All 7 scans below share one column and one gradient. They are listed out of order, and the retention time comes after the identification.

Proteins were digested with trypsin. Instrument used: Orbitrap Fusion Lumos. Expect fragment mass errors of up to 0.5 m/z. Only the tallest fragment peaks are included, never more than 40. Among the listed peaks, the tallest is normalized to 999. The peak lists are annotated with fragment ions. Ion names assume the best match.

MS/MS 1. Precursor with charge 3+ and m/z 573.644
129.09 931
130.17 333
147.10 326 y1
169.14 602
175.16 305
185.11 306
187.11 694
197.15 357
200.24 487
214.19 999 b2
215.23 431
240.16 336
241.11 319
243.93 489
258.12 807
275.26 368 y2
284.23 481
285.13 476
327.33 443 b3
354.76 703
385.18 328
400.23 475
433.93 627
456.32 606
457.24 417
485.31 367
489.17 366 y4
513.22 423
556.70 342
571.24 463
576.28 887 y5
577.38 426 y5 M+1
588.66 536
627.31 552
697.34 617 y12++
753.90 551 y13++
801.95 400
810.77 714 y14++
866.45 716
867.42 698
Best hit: VNLSEKETEISTIQK 99%
RT (min): 7.2

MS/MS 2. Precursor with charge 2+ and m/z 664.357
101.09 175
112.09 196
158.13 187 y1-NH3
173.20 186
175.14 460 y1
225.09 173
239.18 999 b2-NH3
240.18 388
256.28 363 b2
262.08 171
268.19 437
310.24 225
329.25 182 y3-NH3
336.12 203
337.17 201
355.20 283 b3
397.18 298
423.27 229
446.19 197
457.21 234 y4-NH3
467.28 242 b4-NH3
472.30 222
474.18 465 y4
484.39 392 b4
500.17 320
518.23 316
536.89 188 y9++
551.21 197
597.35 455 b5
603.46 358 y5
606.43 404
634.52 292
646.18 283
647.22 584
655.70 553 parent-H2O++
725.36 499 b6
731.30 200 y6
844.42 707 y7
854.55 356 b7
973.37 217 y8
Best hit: VRVELQEQNGR 99%
RT (min): 4.8

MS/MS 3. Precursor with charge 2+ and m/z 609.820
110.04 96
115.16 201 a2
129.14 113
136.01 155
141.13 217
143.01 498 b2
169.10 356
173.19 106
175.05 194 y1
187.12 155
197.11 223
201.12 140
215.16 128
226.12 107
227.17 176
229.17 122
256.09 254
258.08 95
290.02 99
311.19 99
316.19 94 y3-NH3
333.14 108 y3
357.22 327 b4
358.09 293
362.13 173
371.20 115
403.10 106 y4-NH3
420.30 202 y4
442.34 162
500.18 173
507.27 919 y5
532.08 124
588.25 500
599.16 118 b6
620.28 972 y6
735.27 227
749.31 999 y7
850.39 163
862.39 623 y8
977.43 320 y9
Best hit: AAVDLEISSASR 99%
RT (min): 8.7

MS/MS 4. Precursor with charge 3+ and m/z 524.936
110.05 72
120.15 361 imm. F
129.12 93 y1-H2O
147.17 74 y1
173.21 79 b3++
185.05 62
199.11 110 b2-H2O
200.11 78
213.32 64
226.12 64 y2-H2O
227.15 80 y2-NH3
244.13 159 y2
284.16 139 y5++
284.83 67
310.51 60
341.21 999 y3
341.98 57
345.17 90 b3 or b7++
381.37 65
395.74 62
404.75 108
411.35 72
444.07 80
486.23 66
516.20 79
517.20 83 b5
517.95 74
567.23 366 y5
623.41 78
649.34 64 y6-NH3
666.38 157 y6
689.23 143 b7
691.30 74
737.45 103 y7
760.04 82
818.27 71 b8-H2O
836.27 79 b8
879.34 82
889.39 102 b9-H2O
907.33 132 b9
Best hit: TDKTADGFAVPEPPK 99%
RT (min): 8.1

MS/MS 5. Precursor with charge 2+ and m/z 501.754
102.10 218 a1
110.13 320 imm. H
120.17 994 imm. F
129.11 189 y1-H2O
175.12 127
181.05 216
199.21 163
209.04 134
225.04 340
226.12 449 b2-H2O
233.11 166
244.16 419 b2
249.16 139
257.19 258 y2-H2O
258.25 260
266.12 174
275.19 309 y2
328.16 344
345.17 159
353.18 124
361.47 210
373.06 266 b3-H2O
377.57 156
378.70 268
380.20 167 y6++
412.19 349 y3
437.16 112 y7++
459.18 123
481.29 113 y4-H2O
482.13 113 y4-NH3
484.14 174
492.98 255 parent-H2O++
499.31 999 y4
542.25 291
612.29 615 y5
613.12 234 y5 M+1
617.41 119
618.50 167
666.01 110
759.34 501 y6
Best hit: ENFLSHQK 99%
RT (min): 4.1

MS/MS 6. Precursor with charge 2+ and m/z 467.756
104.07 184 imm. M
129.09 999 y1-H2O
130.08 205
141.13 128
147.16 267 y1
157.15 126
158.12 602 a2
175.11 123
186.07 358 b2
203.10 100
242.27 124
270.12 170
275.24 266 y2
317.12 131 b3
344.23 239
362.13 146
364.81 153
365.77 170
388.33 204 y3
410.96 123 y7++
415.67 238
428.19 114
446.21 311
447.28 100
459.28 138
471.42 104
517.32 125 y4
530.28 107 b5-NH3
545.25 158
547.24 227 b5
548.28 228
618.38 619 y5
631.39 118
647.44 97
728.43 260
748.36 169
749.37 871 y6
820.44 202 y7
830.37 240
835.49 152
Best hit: NAMTELKK 99%
RT (min): 3.5

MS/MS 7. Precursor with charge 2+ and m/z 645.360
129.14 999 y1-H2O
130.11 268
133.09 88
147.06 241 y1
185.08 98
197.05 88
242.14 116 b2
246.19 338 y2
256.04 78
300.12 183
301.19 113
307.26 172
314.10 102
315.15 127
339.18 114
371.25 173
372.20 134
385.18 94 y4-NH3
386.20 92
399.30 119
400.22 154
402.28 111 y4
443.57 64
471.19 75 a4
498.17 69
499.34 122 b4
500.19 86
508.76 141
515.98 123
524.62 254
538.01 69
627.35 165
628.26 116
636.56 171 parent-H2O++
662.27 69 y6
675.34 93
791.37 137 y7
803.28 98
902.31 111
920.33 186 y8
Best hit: KLKEEMEGVVK 99%
RT (min): 5.0